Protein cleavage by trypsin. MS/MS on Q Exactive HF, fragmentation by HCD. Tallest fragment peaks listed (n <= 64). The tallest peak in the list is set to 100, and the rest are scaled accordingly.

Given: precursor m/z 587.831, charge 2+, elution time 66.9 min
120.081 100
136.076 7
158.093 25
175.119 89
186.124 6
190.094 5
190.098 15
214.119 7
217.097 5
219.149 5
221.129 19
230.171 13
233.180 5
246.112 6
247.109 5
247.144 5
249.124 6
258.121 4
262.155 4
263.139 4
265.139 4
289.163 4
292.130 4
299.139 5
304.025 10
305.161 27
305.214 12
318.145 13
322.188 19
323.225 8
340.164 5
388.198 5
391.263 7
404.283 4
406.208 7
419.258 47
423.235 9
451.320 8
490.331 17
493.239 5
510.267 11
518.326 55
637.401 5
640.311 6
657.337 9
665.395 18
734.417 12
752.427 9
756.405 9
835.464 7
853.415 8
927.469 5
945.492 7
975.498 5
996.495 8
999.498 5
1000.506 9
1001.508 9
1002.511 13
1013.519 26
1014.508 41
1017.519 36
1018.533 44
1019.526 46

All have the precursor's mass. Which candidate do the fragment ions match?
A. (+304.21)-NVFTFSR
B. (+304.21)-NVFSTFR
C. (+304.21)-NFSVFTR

Answer: B ((+304.21)-NVFSTFR). Matches among the b and y ions: 8 for A, 10 for B and 5 for C.

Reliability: almost certain
Assigned peaks: {"Imm-F": 120.081, "y1-NH3": 158.093, "y1": 175.119, "int VF-CO": 219.149, "int TF-CO": 221.129, "int VF": 247.144, "int TF": 249.124, "y2-NH3": 305.161, "cleaved tag": 305.214, "y2": 322.188, "a1": 391.263, "y3-NH3": 406.208, "b1": 419.258, "y3": 423.235, "a2": 490.331, "y4-NH3": 493.239, "y4": 510.267, "b2": 518.326, "a3": 637.401, "y5-NH3": 640.311, "y5": 657.337, "b3": 665.395, "b4-H2O": 734.417, "b4": 752.427, "y6": 756.405, "b5-H2O": 835.464}